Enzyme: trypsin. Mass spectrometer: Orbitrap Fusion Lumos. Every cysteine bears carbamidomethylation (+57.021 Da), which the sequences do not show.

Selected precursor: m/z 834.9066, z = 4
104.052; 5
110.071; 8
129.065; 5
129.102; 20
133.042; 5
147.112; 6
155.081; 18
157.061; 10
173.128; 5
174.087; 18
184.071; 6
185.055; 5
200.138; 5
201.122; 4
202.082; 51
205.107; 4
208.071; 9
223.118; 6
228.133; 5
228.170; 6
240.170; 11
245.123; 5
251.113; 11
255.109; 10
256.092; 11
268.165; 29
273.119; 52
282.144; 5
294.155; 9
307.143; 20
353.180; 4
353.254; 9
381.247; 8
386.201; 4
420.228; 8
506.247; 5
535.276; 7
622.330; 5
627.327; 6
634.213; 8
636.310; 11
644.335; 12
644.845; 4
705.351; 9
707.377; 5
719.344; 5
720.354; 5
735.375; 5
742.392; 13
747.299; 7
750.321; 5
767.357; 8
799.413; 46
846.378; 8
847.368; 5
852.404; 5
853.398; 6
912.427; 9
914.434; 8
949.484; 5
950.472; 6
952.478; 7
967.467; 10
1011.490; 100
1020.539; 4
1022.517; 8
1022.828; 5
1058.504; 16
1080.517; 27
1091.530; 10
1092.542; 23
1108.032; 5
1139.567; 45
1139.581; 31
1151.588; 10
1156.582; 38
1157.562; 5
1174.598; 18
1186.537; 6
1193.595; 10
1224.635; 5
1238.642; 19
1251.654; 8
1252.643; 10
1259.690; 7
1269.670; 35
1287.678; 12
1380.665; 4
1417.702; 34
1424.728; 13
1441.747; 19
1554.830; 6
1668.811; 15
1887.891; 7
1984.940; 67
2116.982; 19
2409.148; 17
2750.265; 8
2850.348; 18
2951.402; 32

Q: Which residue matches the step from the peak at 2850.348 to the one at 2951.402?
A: Observed 101.054, residue mass 101.048, matched to threonine (T).

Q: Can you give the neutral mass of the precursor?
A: 3335.597 Da, found by subtracting 1.00728 from the m/z and multiplying the difference by 4.

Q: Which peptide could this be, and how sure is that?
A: NSALTVQDVGHVMPGGMMCIVKPDGPPQLCK, confident

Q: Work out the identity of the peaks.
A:
1011.490 → y(9)
1984.940 → y(18)
273.119 → b(3)
202.082 → b(2)
799.413 → y(7)
2951.402 → y(27)
1139.581 → y(10)
129.102 → y(1)-H2O
307.143 → y(2)
1238.642 → y(11)
174.087 → a(2)
155.081 → int(PG)
2850.348 → y(26)
2409.148 → y(22)
1058.504 → y(19)++
1668.811 → precursor++
742.392 → y(6)
256.092 → b(3)-NH3
967.467 → b(10)-H2O
255.109 → b(3)-H2O
294.155 → int(VGH)
420.228 → y(3)
110.071 → Imm-H
634.213 → int(PGGMMC)
914.434 → y(8)
1887.891 → y(17)
228.170 → int(VK)
184.071 → b(2)-H2O
147.112 → y(1)
133.042 → Imm-C(cam)
185.055 → b(2)-NH3
245.123 → a(3)
1108.032 → y(20)++
200.138 → int(VQ-CO)
173.128 → int(TV-CO)
104.052 → Imm-M
228.133 → int(VQ)
506.247 → y(9)++
201.122 → int(TV)
386.201 → b(4)

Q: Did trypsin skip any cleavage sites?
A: No missed sites.

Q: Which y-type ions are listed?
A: y1, y2, y3, y6, y7, y8, y9, y10, y11, y17, y18, y19, y20, y22, y26 and y27.

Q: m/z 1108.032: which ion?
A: The signal at m/z 1108.032 corresponds to y(20)++, namely the last 20 residues (VMPGGMMCIVKPDGPPQLCK), charge 2+.

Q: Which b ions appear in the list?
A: b2, b3 and b4.